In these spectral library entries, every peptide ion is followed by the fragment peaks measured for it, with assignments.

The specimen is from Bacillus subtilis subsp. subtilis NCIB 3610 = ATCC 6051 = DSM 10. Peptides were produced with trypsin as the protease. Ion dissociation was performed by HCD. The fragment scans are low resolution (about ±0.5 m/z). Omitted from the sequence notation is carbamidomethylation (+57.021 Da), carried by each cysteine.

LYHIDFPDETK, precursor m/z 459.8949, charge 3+
201.17 38
213.08 31
214.16 17
215.18 17
216.11 69
217.11 40
218.11 24
228.23 19
244.20 31
245.15 23
248.15 68 y2
258.17 18
260.17 55
261.15 21
273.30 21
276.07 22
284.18 31
295.22 73 y5^2+
301.10 60
313.12 28
314.18 20
321.98 22
325.19 19
327.19 23
328.11 26
329.14 24
330.03 18
331.16 25
342.18 37
345.11 19
346.09 41
347.08 28
356.28 30
359.22 45
361.17 18
366.07 37
372.48 23
375.19 19
377.22 25 y3
381.05 38
397.23 27
414.17 64 b3
415.12 29
424.18 22
425.15 24
432.24 29
442.09 88
443.07 74
451.45 25
492.14 65 y4
516.18 21
529.13 36
530.33 19
551.37 18 y9^2+
553.09 18
571.13 27
589.16 100 y5
590.27 28 y5 M+1
632.92 21 y10^2+
642.22 65 b5
676.14 19
718.35 24
789.20 28
964.32 19 y8
Probability correct: 99%

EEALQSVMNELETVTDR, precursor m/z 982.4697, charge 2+
201.06 49
213.14 36
215.18 61
219.09 42
229.02 35
230.07 37
231.18 35
233.09 36
240.16 43
241.08 33
242.10 37
243.11 49
244.21 43
245.08 39
258.11 37
259.06 59 b2
284.05 64
299.08 43
302.17 72 a3
311.27 58
312.32 77
313.48 54
315.15 38
320.11 58
329.18 37
330.11 100 b3
341.09 34
342.32 32
358.07 57
367.09 34
372.04 44
376.23 43
384.08 37
391.08 68 y3
397.06 70
398.02 34
401.12 41
412.05 40
415.11 33
425.14 41 b4-18
440.90 36
443.23 46 b4
484.14 40
490.09 36 y4
497.05 44
498.31 44
523.17 38
524.11 41
540.11 33
541.11 34
591.18 33 y5
595.18 47
669.27 57
671.19 52
710.16 37
809.35 37
833.37 34 y7
885.64 43
938.41 40
974.47 41
1076.42 44 y9
1077.35 38
1138.43 36
1157.39 41
Probability correct: 99%

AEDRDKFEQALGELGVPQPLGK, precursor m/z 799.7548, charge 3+
201.05 7 b2
204.12 24 y2
226.16 24
227.07 7
235.22 6
240.12 8
268.12 6
277.14 6
286.11 7
300.22 10 y3-17
312.08 5
317.18 6 y3
396.18 11 y4-18
414.16 100 y4
415.15 29 y4 M+1
423.11 6
436.19 8
455.90 7
487.31 6
496.28 9 b8^2+
504.98 7
525.47 11
540.66 7
542.58 7
560.19 6 b9^2+
560.97 7
573.54 15
581.86 13
587.51 36
589.52 5
596.11 18 b10^2+ or y12-17^2+
604.25 14 y12^2+
617.11 10
629.64 7
630.42 7
638.13 8
639.22 87 y6
640.37 40 y6 M+1
643.82 8
652.29 14 b11^2+
653.36 6
672.43 10
680.96 10 b12^2+
715.15 11 b6
738.21 9 y7
745.23 7
746.01 9
773.97 7
794.06 6
795.36 27 y8
796.45 12 y8 M+1
802.42 7
862.37 6 b7
866.45 7
880.23 10 b16^2+
908.55 10 y9
909.62 8
991.36 9 b8
992.35 6
993.25 6
1094.59 21 y11
1095.69 16 y11 M+1
1119.43 5 b9
1120.35 6
Probability correct: 99%

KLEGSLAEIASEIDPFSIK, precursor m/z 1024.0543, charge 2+
213.20 22
229.17 14
231.05 20
242.17 28 b2
243.09 14
258.15 19
284.22 14
298.15 14
308.15 14
314.17 20
315.12 16
326.17 21
332.15 16
343.19 13 a3
347.21 17 y3
355.22 15
371.12 21 b3
383.11 13
403.17 25
424.16 18
426.22 14
427.19 20
428.16 12 b4
429.18 13
431.12 16
440.16 19
441.18 13
445.15 15
500.24 13
516.24 18
550.24 13
557.15 19
568.19 12
583.22 12
591.30 100 y5
592.26 41 y5 M+1
593.12 12
598.25 12
600.21 13 a6
610.91 17
625.19 12
628.17 18 b6
629.16 14
637.18 21
643.23 15
670.23 19
685.76 12
699.30 17 b7
700.28 12
752.29 18
753.28 16
828.30 19 b8
829.36 12 b8 M+1
857.12 12
900.95 17
901.59 25
941.45 18 b9
942.42 14
1035.45 16 y9
1099.53 36 b11
1100.46 22 b11 M+1
1106.52 15 y10
1107.47 12 y10 M+1
1192.54 16
Probability correct: 99%

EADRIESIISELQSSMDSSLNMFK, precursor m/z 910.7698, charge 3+
201.09 21 b2
217.16 28
242.21 60
246.15 27
258.09 22
294.18 47 y2
330.28 39
341.07 22
344.19 23
359.07 24
362.22 23
425.16 39 y3
440.09 29
443.25 20
444.21 27 a4
457.59 22 b8^2+
468.07 22
472.18 25 b4
501.17 42
514.38 32 b9^2+
539.25 46 y4
540.27 28
549.08 38
556.76 37
557.97 26
613.38 45
647.96 37
652.19 23 y5
670.22 23
679.04 28 b12^2+
687.53 28
702.27 32
713.12 22
714.28 35 b6
715.31 25
729.46 34
739.21 42 y6
769.33 26
786.34 43 b14^2+
801.16 24 b7
802.27 35
803.23 22
826.26 40 y7
828.14 27
893.54 20
897.12 25
914.46 88 b8
915.44 63 b8 M+1
917.29 29
941.48 39 y8
942.74 100
984.46 30
1027.46 65 b9
1028.45 52 b9 M+1
1029.40 25
1071.45 24
1072.52 42 y9
1096.59 31 b20^2+
1114.56 32 b10
1130.47 22 y20^2+
1159.42 46 y10
1160.38 37 y10 M+1
1161.43 21
1181.24 21
Probability correct: 99%

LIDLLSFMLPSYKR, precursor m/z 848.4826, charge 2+
201.07 11
213.17 8
227.23 31 b2
228.18 7
229.07 11
233.20 10
261.13 7
270.13 6
295.16 6
330.11 6
331.20 6
340.31 5
341.32 8
342.26 100 b3
343.19 32
369.19 7
370.13 5
390.10 6
409.33 6
410.22 6
411.22 9
427.24 21 a4
428.24 8
443.15 6
446.16 6
455.13 38 b4
456.21 18
457.22 5
523.29 6
524.22 8
525.24 6
533.26 5
540.44 7
542.07 6
546.38 5
555.07 6
558.20 7
565.11 6
568.31 6 b5
569.27 6
576.35 5
627.15 6
645.12 6
650.23 41 y5
651.24 25
652.18 7
671.25 10
677.85 7 y11^2+
689.25 6
690.27 6
736.10 8
763.30 20 y6
764.29 14
821.33 6
839.49 6 parent-18^2+
850.52 6
894.44 19 y7
895.41 24
1041.41 14 y8
1042.55 36
1112.19 5
1128.48 35 y9
1129.56 94
1130.66 17
Probability correct: 99%